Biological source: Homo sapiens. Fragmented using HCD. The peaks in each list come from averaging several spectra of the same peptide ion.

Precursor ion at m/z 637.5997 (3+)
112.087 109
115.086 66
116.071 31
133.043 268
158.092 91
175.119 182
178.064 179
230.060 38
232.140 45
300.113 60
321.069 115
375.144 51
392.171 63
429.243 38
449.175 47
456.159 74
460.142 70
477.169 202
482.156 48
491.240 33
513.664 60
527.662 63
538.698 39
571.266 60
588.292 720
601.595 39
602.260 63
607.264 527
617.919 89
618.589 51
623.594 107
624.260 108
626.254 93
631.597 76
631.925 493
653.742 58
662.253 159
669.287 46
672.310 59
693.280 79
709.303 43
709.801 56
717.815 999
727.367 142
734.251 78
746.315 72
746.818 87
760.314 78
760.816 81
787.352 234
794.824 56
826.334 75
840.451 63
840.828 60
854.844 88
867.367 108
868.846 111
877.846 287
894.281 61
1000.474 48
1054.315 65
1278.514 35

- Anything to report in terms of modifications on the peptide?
  Yes, the following: carbamidomethylation on C1, carbamidomethylation on C2, carbamidomethylation on C5, carbamidomethylation on C6, carbamidomethylation on C7 and carbamidomethylation on C12.

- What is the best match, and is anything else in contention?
  - C[Carbamidomethyl]C[Carbamidomethyl]RPC[Carbamidomethyl]C[Carbamidomethyl]C[Carbamidomethyl]LRPVC[Carbamidomethyl]GR, 0.99

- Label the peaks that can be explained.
  112.087 [imm R-NH3] | 133.043 [a1] | 158.092 [y1-NH3] | 175.119 [y1] | 232.140 [y2] | 321.069 [b2] | 375.144 [y3-NH3] | 392.171 [y3] | 429.243 [y7²⁺] | 449.175 [a3] | 460.142 [b3-NH3] | 477.169 [b3] | 491.240 [y4] | 527.662 [b7²⁺] | 571.266 [y5-NH3] | 588.292 [y5] | 631.597 [precursor-H2O³⁺] | 631.925 [precursor-NH3³⁺] | 653.742 [b9-NH3²⁺] | 662.253 [b9²⁺] | 669.287 [y10²⁺] | 709.303 [y11-NH3²⁺] | 709.801 [y11-NH3²⁺ M+1] | 717.815 [y11²⁺] | 727.367 [y6-NH3] | 734.251 [b5] | 760.314 [b11²⁺] | 760.816 [b11²⁺ M+1] | 787.352 [y12-NH3²⁺] | 840.451 [y7-NH3] | 867.367 [y13-NH3²⁺] | 868.846 [b13²⁺] | 894.281 [b6] | 1000.474 [y8-NH3] | 1054.315 [b7]

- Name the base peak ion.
  The annotation at m/z 717.815 is y11²⁺, which stands for the last 11 residues (PCCCLRPVCGR), charge 2+.

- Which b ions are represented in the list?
  b2, b3, b5, b6, b7, b9, b11 and b13.

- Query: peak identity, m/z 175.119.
  m/z 175.119, ion y1, the last residue (R), charge 1+.

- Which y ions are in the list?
  y1, y2, y3, y4, y5, y7, y10 and y11.